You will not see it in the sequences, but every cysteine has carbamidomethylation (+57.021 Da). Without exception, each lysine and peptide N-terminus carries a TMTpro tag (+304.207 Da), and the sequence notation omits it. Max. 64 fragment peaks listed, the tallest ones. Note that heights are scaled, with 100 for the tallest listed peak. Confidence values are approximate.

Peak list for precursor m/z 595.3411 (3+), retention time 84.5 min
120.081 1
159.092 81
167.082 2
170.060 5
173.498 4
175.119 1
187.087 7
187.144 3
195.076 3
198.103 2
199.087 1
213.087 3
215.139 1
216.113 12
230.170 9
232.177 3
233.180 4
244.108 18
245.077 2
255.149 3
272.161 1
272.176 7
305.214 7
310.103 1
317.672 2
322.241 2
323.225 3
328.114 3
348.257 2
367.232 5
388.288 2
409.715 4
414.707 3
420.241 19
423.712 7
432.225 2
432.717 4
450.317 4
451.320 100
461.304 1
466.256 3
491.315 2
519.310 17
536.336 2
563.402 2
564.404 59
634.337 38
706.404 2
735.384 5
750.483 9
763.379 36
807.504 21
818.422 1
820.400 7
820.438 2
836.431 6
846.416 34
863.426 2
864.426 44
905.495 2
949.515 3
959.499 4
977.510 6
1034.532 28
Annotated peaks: y1 +K 451.320 | y2 +I 564.404 | y3 +W 750.483 | y4 +G 807.504 | b1 +D 420.241 | b2 +V 519.310 | b3 +D 634.337 | b4 +E 763.379 | b5 +T 864.426 | b6 +I 977.510 | b7 +G 1034.532 | y3-NH3^2+ 367.232 | b5-H2O 846.416 | b6-H2O 959.499 | a2 491.315 | a4 735.384 | a5 836.431 | a6 949.515 | internal-TI-CO 187.144 | internal-TI 215.139 | internal-GW-CO 216.113 | internal-GW 244.108 | internal-DE 245.077 | internal-TIG 272.161 | imm(W) 159.092 | tag ion 305.214
Sequence: DVDETIGWIK (confidence 99%)
Modified residues: only the fixed ones | Elemental formula: C69[13C]14H132N14[15N]4O24 | Calculated monoisotopic mass: 1783.0013 Da | Error: +0.1 ppm | Share of listed intensity explained: 83% | Bonds covered: 9 of 9 | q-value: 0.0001 | Order not fixed by the main ion series: none

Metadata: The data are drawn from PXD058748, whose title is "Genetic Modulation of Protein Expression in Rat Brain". The material is from Rattus norvegicus. The sample: material: whole brain. Digest: trypsin. Acquired on Orbitrap Fusion with HCD.